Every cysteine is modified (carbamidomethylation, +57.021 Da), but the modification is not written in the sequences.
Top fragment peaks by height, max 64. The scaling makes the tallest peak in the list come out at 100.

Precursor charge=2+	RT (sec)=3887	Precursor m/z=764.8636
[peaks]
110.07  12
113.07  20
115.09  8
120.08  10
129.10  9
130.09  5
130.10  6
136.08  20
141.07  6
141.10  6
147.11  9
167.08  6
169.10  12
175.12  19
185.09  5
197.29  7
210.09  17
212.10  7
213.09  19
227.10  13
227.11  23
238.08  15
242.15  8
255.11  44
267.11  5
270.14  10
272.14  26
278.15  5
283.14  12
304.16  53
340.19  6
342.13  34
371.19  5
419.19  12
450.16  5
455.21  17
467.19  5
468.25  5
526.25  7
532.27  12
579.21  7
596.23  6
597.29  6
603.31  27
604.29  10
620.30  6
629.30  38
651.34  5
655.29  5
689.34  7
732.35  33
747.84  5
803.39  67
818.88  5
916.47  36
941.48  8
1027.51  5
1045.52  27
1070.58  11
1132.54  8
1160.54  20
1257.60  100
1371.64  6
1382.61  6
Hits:
- R(cit)NPDELAEALDER: 99%
Modified residues: citrullination on R1; Chemical formula: C62H101N19O26; Mass error: -2.5 ppm; Matched intensity: 66%; Backbone bonds with an ion: 12 of 12; From protein: PDZ domain-containing protein GIPC1 (GIPC1, O14908); Position in protein: 295-307; Species: Homo sapiens; Measured neutral mass: 1527.713 Da; Order taken from the database: none
Ion assignments: a1 (130.10), y1 (175.12), internal-PD-28 (185.09), internal-NP (212.10), internal-PD (213.09), b2-17 (255.11), b2 (272.14), y2 (304.16), internal-PDE (342.13), y3 (419.19), internal-PDEL (455.21), b4-17 (467.19), internal-PDELA (526.25), y4 (532.27), b5-17 (596.23), y5 (603.31), y11-18^2 (620.30), y11^2 (629.30), internal-PDELAE (655.29), y6 (732.35), y7 (803.39), y8 (916.47), y9-18 (1027.51), y9 (1045.52), y10 (1160.54), y11 (1257.60), y12 (1371.64)

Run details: The sample is from Homo sapiens. The peptides come from proteins digested with trypsin. Which fragmentation method? HCD.